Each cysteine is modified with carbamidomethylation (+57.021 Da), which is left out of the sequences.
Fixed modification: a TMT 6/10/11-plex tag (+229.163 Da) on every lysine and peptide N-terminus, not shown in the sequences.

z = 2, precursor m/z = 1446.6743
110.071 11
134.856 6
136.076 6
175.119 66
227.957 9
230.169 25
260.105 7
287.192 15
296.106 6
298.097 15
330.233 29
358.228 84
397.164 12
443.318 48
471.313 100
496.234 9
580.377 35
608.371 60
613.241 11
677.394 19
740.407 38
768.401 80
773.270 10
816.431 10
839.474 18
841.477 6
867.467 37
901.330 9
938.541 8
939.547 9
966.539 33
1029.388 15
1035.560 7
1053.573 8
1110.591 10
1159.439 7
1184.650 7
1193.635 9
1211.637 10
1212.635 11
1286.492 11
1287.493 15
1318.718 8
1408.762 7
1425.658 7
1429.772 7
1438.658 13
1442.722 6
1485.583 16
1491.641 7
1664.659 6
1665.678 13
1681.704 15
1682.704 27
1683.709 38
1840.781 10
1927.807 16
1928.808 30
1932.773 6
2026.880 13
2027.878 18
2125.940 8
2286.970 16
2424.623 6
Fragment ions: 175.119 [y1], 613.241 [y4], 773.270 [y5], 901.330 [y6], 1029.388 [y7], 1286.492 [y10], 1485.583 [y12], 1681.704 [y14], 287.192 [b1], 358.228 [b2], 471.313 [b3], 608.371 [b4], 768.401 [b5], 867.467 [b6], 966.539 [b7], 1053.573 [b8], 1110.591 [b9], 1211.637 [b10], 1035.560 [b8-H2O], 1193.635 [b10-H2O], 330.233 [a2], 443.318 [a3], 580.377 [a4], 740.407 [a5], 839.474 [a6], 938.541 [a7], 260.105 [int CV], 298.097 [int HC], 397.164 [int HCV], 496.234 [int HCVV], 110.071 [immonium H], 136.076 [immonium Y], 230.169 [whole tag], 939.547 [a7+i], 1212.635 [b10+i], 1287.493 [y10+i], 1682.704 [y14+i], 1683.709 [y14+2i]
ID: GAIHCVVSGTPVAQGAEQQCCYDR
Posterior probability: 0.99
Calculated mass: 2891.3316 Da
Precursor mass error: +0.9 ppm
Matched intensity: 78%
Bonds covered: 17 of 23
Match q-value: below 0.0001
From protein: Protein mesh (mesh, Q0KHY3)
Taxon: Drosophila melanogaster
Neutral mass: 2891.334 Da
Order not shown by the fragments: P11-V12, A13-Q14, G15-E17, C21-D23

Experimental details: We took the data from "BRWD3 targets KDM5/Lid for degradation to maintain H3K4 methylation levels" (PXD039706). Source species: Drosophila melanogaster. Sample details: material: embryos; time: 18-24 h after egg laying; extract: anti-HA immunoprecipitation; mixed conditions: BRWD3-HA IP and Oregon-R control IP, 3 replicates each. The sample was digested using trypsin. Precursors were fragmented using HCD; instrument: Orbitrap Fusion.